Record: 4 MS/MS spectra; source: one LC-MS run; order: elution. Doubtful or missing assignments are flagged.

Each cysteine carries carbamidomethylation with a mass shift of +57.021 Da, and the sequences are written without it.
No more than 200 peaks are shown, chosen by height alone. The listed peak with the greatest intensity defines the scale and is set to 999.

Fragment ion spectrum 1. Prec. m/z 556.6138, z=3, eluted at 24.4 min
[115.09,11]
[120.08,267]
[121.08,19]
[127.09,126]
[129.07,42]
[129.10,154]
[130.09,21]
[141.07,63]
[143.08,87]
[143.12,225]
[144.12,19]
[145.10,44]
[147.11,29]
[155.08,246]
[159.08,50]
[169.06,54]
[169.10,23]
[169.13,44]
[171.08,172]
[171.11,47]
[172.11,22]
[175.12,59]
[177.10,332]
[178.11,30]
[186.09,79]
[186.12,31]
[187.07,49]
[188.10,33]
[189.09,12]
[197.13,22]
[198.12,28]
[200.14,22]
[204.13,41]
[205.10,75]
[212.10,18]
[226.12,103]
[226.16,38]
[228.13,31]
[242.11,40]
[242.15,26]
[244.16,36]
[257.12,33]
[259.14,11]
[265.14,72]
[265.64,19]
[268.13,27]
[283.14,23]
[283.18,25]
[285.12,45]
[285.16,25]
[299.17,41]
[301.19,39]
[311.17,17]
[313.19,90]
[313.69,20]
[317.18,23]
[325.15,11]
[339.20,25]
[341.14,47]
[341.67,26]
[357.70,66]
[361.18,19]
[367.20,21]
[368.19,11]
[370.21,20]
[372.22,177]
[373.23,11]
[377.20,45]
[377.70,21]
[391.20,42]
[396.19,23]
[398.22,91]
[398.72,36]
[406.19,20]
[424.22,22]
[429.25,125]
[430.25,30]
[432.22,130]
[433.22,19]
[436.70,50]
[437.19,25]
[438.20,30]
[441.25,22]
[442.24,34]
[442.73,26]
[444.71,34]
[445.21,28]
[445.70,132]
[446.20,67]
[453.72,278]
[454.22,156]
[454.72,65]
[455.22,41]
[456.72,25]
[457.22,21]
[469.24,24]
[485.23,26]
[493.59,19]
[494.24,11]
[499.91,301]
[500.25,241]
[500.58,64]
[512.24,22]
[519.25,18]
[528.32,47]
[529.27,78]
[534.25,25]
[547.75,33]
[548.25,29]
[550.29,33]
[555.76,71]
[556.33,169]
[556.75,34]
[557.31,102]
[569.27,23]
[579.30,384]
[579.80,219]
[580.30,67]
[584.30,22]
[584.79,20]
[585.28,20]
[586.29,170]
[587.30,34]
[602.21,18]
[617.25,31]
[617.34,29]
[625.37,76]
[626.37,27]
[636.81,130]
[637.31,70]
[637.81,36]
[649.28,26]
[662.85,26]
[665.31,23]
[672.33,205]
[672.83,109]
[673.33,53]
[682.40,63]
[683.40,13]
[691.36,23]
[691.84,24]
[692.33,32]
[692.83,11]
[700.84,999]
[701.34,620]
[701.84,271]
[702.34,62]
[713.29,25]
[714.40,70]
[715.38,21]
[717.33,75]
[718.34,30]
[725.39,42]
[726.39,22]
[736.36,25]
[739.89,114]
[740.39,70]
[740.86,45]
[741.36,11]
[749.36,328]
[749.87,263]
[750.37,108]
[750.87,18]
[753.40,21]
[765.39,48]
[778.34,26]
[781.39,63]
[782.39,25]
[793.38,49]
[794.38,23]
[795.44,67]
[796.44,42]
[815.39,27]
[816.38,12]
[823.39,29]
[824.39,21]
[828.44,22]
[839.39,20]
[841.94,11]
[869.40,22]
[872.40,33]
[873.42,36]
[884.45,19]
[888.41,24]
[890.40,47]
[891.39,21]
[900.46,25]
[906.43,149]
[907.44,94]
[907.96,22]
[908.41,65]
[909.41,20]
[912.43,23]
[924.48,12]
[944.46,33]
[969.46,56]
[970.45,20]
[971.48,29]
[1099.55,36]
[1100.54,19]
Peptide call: GLPGADGRAGVMGPP[+15.9949]GSR
Confidence: 0.70
Also possible: another sequence or form - 0.30
Fragment ions: y1+ (175.12); y4+ (432.22); y5+ (529.27); y5++ (265.14); y6+ (586.29); y7+ (717.33); y9+ (873.42); y10+ (944.46); y12++ (579.30); y13++ (636.81); y14++ (672.33); y15++ (700.84); y16++ (749.36); y16+++ (499.91); b2+ (171.11); y5-NH3+ (512.24); y6-NH3+ (569.27); y15-NH3++ (692.33); y16-NH3++ (740.86); a2+ (143.12); int(PGA) (226.12); int(AGV) (228.13); int(GPP[+15.9949]) (268.13); int(GPP[+15.9949]G) (325.15); int(LPGA) (339.20); int(PGAD) (341.14); a2+ M+1 (144.12); y5++ M+1 (265.64); y4+ M+1 (433.22); y16+++ M+1 (500.25); y16+++ M+2 (500.58); y12++ M+1 (579.80); y12++ M+2 (580.30); y6+ M+1 (587.30); y13++ M+1 (637.31); y13++ M+2 (637.81); y14++ M+1 (672.83); y14++ M+2 (673.33); y15-NH3++ M+1 (692.83); y15++ M+1 (701.34); y15++ M+2 (701.84); y15++ M+3 (702.34); y7+ M+1 (718.34); y16-NH3++ M+1 (741.36); y16++ M+1 (749.87); y16++ M+2 (750.37); y16++ M+3 (750.87)

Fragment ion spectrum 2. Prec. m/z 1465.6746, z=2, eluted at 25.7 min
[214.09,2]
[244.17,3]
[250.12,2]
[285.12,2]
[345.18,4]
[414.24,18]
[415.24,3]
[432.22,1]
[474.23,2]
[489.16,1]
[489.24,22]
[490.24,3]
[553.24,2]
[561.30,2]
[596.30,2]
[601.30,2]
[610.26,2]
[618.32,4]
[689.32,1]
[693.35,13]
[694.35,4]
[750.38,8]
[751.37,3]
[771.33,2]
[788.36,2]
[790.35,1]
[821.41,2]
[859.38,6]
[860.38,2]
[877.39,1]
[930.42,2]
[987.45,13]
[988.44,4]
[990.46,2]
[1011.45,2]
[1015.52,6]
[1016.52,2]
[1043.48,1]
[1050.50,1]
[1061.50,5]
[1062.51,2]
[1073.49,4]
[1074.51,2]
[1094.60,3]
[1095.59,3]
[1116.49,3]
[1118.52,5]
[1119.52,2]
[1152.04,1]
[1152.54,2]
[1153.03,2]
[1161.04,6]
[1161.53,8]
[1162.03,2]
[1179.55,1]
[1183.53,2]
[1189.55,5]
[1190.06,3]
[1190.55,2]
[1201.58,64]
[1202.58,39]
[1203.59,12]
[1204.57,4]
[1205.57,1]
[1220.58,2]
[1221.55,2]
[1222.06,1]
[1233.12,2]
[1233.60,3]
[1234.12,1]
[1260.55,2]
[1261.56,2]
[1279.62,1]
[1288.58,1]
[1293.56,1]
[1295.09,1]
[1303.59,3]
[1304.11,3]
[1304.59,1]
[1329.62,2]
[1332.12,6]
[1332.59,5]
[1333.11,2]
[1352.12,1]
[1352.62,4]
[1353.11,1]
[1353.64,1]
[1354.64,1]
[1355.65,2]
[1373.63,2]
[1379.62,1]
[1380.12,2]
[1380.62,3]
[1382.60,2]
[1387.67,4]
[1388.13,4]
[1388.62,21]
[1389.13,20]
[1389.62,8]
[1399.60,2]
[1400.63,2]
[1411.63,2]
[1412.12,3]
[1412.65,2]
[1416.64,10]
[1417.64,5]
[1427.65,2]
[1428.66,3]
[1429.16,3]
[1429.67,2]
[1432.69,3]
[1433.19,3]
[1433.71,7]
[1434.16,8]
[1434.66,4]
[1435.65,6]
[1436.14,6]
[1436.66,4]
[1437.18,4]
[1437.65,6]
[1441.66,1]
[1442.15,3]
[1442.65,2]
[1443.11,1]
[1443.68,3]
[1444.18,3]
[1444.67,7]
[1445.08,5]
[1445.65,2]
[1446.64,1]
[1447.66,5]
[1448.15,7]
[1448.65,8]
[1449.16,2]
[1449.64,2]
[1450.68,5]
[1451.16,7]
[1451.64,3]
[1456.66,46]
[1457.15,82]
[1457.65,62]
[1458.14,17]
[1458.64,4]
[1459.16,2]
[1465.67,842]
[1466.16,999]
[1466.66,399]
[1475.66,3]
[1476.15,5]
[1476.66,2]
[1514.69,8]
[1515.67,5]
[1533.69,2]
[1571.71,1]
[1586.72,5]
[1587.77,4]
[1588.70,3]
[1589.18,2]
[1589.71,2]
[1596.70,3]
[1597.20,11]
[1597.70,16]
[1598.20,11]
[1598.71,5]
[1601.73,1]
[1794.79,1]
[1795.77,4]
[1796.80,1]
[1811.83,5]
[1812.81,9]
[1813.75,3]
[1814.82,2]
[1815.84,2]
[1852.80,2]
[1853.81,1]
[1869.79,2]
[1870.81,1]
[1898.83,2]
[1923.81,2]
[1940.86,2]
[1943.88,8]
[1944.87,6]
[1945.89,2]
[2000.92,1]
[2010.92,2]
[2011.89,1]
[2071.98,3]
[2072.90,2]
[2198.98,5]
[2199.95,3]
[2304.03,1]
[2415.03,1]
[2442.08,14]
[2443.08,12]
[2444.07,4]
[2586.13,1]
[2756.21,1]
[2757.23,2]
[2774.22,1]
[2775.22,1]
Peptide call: GPP[+15.9949]GPMGP[+15.9949]PGLAGP[+15.9949]PGESGREGAP[+15.9949]GAEGSP[+15.9949]GR
Confidence: 0.35
Also possible: another sequence or form - 0.65
Fragment ions: y3+ (345.18); y4+ (432.22); y5+ (489.24); y7+ (689.32); y9+ (859.38); y10+ (930.42); y11+ (987.45); y12+ (1116.49); y14+ (1329.62); y15+ (1416.64); y19+ (1812.81); y21+ (1940.86); y25++ (1161.04); y26++ (1189.55); y28++ (1303.59); y29++ (1332.12); y30++ (1388.62); b6+ (553.24); b7+ (610.26); b10+ (877.39); b11+ (990.46); b12+ (1061.50); b13+ (1118.52); b17+ (1514.69); b18+ (1601.73); b20+ (1814.82); b21+ (1943.88); b22+ (2000.92); b27+ (2442.08); b27++ (1221.55); b29+ (2586.13); b29++ (1293.56); b31+ (2756.21); y15-NH3+ (1399.60); y19-H2O+ (1794.79); y19-NH3+ (1795.77); y20-NH3+ (1852.80); y21-NH3+ (1923.81); y25-NH3+ (2304.03); y25-H2O++ (1152.04); y25-NH3++ (1152.54); y28-NH3++ (1295.09); y30-H2O++ (1379.62); y30-NH3++ (1380.12); y31-NH3++ (1428.66); b3-H2O+ (250.12); precursor-H2O++ (1456.66); precursor++ (1465.67); y5+ M+1 (490.24); y9+ M+1 (860.38); b12+ M+1 (1062.51); y25-NH3++ M+1 (1153.03); y25++ M+1 (1161.53); y25++ M+2 (1162.03); y26++ M+1 (1190.06); b27++ M+1 (1222.06); y30-NH3++ M+1 (1380.62); y30++ M+1 (1389.13); y30++ M+2 (1389.62); y15+ M+1 (1417.64); y31-NH3++ M+1 (1429.16); y31-NH3++ M+2 (1429.67); precursor-H2O++ M+1 (1457.15); precursor-H2O++ M+2 (1457.65); precursor-H2O++ M+3 (1458.14); precursor++ M+1 (1466.16); precursor++ M+2 (1466.66); y20-NH3+ M+1 (1853.81); b21+ M+1 (1944.87); b27+ M+1 (2443.08); b27+ M+2 (2444.07); b31+ M+1 (2757.23)

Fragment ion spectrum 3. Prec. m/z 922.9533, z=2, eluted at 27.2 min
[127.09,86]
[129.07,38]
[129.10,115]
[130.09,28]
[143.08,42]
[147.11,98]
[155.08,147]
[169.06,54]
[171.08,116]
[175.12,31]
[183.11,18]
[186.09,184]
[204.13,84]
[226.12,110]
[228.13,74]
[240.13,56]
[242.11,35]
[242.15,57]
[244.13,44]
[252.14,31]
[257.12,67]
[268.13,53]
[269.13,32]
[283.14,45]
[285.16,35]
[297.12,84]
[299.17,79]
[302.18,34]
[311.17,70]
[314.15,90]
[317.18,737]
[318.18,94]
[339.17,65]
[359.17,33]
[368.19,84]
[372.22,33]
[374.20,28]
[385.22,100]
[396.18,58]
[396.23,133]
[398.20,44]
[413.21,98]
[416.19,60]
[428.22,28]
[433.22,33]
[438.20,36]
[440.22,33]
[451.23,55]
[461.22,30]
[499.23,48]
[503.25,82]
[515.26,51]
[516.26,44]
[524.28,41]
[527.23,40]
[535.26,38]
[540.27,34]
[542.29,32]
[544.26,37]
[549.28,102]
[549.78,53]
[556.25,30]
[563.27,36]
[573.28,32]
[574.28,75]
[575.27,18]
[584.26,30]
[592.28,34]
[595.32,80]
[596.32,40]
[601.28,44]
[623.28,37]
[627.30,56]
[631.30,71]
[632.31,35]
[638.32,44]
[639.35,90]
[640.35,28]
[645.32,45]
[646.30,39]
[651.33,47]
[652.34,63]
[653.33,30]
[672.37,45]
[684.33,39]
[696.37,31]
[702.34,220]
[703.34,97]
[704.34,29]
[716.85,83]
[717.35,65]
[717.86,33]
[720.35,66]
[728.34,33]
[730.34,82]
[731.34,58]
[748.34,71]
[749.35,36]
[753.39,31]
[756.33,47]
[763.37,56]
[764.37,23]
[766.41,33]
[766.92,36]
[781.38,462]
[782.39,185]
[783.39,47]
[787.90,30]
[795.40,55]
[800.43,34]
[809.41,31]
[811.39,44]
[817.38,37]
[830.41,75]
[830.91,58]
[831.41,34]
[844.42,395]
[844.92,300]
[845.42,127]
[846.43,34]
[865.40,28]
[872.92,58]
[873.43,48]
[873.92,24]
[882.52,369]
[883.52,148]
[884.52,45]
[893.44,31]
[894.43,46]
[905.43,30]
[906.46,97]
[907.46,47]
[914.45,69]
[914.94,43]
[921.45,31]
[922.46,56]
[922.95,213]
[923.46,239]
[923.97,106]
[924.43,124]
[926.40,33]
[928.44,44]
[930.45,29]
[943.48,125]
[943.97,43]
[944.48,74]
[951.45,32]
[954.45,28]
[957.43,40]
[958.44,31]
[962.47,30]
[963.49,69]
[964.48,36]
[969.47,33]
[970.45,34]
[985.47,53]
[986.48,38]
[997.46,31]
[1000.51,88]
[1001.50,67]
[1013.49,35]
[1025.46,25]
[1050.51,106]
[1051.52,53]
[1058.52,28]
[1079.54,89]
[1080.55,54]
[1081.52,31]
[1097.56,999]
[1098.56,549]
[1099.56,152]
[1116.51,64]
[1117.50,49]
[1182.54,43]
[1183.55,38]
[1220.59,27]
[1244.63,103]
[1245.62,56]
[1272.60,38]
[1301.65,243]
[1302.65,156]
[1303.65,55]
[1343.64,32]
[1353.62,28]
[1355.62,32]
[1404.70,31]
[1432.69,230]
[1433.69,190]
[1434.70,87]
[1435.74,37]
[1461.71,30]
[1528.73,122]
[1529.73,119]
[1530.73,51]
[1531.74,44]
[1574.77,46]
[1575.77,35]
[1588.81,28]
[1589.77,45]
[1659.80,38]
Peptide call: GQAGVMGFPGP[+15.9949]KGAAGEP[+15.9949]GK
Confidence: 0.75
Also possible: another sequence or form - 0.25
Fragment ions: y1+ (147.11); y2+ (204.13); y3+ (317.18); y5+ (503.25); y6+ (574.28); y7+ (645.32); y8+ (702.34); y10+ (943.48); y11+ (1000.51); y12+ (1097.56); y12++ (549.28); y13+ (1244.63); y14+ (1301.65); y14++ (651.33); y15+ (1432.69); y15++ (716.85); y18+ (1659.80); y18++ (830.41); y19++ (894.43); b2+ (186.09); b3+ (257.12); b4+ (314.15); b5+ (413.21); b6+ (544.26); b7+ (601.28); b8+ (748.34); b17+ (1528.73); y1-H2O+ (129.10); y1-NH3+ (130.09); y3-H2O+ (299.17); y4-H2O+ (428.22); y7-H2O+ (627.30); y8-H2O+ (684.33); y12-H2O+ (1079.54); y12-H2O++ (540.27); b2-NH3+ (169.06); b4-NH3+ (297.12); b5-NH3+ (396.18); b6-NH3+ (527.23); b8-H2O+ (730.34); b11-H2O+ (997.46); b13-NH3++ (592.28); a5+ (385.22); a6+ (516.26); a7+ (573.28); a8+ (720.35); precursor++ (922.95); int(PG-CO) (127.09); int(AG) (129.07); int(AA) (143.08); int(PG) (155.08); int(GP[+15.9949]) (171.08); int(AGV) (228.13); int(P[+15.9949]K) (242.15); int(PGP[+15.9949]) (268.13); int(AGVM) (359.17); int(PGP[+15.9949]KGA) (524.28); y3+ M+1 (318.18); y12++ M+1 (549.78); y8+ M+1 (703.34); y8+ M+2 (704.34); y15++ M+1 (717.35); y15++ M+2 (717.86); b8-H2O+ M+1 (731.34); b8+ M+1 (749.35); y18++ M+1 (830.91); y18++ M+2 (831.41); precursor++ M+1 (923.46); y10+ M+1 (944.48); y12-H2O+ M+1 (1080.55); y12+ M+1 (1098.56); y12+ M+2 (1099.56); y13+ M+1 (1245.62); y14+ M+1 (1302.65); y14+ M+2 (1303.65); y15+ M+1 (1433.69); y15+ M+2 (1434.70); b17+ M+1 (1529.73); b17+ M+2 (1530.73); b17+ M+3 (1531.74)

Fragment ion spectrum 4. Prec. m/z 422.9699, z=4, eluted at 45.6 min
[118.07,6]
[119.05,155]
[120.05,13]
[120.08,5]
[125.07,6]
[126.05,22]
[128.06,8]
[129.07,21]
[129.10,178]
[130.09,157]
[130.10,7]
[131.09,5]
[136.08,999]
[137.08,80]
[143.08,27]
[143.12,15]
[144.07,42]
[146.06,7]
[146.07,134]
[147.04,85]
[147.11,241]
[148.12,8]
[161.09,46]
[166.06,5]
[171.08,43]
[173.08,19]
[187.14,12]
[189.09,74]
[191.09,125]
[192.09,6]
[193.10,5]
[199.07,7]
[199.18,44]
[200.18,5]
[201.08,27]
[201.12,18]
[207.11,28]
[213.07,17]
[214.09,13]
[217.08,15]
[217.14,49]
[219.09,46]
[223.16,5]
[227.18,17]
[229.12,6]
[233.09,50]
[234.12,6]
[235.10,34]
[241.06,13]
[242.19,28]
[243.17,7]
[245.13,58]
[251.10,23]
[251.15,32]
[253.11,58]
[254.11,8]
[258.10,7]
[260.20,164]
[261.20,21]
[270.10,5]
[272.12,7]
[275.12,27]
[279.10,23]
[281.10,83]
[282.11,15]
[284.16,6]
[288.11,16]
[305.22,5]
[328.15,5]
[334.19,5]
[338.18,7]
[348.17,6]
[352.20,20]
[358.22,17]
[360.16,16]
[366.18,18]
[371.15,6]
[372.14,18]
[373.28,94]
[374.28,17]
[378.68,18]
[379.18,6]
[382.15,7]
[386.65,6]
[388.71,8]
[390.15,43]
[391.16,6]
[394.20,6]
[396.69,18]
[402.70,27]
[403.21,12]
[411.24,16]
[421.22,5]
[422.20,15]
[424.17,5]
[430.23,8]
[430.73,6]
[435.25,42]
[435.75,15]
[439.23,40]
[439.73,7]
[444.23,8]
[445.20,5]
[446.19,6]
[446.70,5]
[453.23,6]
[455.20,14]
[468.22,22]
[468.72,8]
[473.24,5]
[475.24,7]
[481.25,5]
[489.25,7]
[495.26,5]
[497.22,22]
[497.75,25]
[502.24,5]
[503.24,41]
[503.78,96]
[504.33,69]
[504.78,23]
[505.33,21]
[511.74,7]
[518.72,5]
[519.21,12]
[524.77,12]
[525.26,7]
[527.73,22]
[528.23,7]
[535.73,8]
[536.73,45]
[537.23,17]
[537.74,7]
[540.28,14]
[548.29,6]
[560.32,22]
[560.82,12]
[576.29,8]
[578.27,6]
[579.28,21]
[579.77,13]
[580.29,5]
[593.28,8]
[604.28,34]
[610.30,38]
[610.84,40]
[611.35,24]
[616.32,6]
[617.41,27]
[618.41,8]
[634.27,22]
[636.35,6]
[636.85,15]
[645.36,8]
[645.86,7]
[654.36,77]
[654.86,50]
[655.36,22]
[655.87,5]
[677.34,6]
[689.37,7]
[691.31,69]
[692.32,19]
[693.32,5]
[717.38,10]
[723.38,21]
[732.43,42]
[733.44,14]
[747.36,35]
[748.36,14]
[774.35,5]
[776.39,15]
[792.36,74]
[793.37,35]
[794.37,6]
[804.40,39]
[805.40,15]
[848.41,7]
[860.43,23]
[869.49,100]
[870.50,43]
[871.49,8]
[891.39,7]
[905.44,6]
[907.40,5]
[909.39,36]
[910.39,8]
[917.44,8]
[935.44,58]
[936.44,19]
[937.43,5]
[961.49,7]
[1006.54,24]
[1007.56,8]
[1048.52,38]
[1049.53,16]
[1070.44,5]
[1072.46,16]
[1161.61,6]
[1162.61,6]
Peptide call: YN[+0.9840]TSTLHHDIMLLK at M+2
Confidence: 0.90
Fragment ions: y1+ (147.11); y2+ (260.20); y3+ (373.28); y3++ (187.14); y5+ (617.41); y6+ (732.43); y7+ (869.49); y7++ (435.25); y8++ (503.78); y9++ (560.32); y10++ (610.84); y11++ (654.36); b2+ (279.10); b9++ (535.73); y1-H2O+ (129.10); y1-NH3+ (130.09); y2-H2O+ (242.19); y2-NH3+ (243.17); y8-NH3++ (495.26); y11-H2O++ (645.36); a2+ (251.10); int(TS-CO) (161.09); int(TS-H2O) (171.08); int(TS) (189.09); int(N[+0.9840]T-H2O) (199.07); int(LL-CO) (199.18); int(DI-CO) (201.12); int(N[+0.9840]T) (217.08); int(IM-CO) (217.14); int(LH-CO) (223.16); int(LL) (227.18); int(DI) (229.12); int(IM) (245.13); int(LH) (251.15); int(HH) (275.12); int(TLH-H2O) (334.19); int(TLH) (352.20); int(IML) (358.22); int(DIM) (360.16); int(HDI) (366.18); int(HHD) (390.15); int(STLH) (439.23); int(TLHH) (489.25); int(HDIM) (497.22); int(LHHD) (503.24); Imm-Y (136.08); y1-H2O+ M+1 (130.10); y1-NH3+ M+1 (131.09); Imm-Y M+1 (137.08); y1+ M+1 (148.12); int(LL-CO) M+1 (200.18); y2+ M+1 (261.20); y3+ M+1 (374.28); y7++ M+1 (435.75); y9++ M+1 (560.82); y5+ M+1 (618.41); y11-H2O++ M+1 (645.86); y11++ M+1 (654.86); y11++ M+2 (655.36); y11++ M+3 (655.87); y6+ M+1 (733.44)

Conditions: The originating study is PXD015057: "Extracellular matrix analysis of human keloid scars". Sample organism: Homo sapiens. Experimental condition: material: dermis (de-epithelialized skin); extract: 4 M guanidine hydrochloride (integral ECM fraction). Cleavage enzyme: trypsin. Instrument used: Q Exactive.